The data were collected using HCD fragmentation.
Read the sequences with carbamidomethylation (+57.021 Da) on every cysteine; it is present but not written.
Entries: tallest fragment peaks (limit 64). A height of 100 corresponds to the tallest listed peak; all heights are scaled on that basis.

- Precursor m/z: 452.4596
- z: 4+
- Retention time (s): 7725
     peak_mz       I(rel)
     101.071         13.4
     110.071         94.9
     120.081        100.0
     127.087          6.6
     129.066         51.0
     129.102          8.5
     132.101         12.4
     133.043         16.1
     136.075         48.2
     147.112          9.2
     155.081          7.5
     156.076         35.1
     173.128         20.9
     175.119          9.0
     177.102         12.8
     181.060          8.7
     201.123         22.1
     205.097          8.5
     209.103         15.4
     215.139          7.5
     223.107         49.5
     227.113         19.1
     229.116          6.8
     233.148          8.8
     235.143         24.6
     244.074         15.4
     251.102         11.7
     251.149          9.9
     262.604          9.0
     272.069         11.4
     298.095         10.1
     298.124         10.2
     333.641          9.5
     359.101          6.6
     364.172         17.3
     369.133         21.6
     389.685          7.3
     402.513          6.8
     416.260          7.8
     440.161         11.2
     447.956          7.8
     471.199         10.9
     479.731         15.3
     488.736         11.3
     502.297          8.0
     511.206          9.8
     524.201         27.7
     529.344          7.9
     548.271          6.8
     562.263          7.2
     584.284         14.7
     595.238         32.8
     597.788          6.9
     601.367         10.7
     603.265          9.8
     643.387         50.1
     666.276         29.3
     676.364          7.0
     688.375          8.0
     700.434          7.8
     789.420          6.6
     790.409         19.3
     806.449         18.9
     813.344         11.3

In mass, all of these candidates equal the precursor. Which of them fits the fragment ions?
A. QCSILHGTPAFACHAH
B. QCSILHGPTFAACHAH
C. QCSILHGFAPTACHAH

B, sequence QCSILHGPTFAACHAH. Counting the matched b and y ions gives 10 for A, 12 for B and 9 for C.

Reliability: almost certain
Annotation: a1+ = 101.07, imm(H) = 110.07, imm(F) = 120.08, internal GP-CO = 127.09, imm(C(cam)) = 133.04, internal GP = 155.08, y1+ = 156.08, internal SI-CO = 173.13, internal SI = 201.12, y2-H2O+ = 209.10, y2+ = 227.11, internal LH = 251.15, y4++ = 262.60, b2-NH3+ = 272.07, internal CH = 298.10, y5++ = 298.12, y6++ = 333.64, b3-NH3+ = 359.10, y3+ = 364.17, internal ACH = 369.13, b7-H2O++ = 389.69, y11+++ = 402.51, precursor-H2O++++ = 447.96, b4-H2O+ = 471.20, b9-H2O++ = 488.74, y4+ = 524.20, b5-H2O+ = 584.28, y5+ = 595.24, b11-H2O++ = 597.79, y11++ = 603.27, y6+ = 666.28, y7+ = 813.34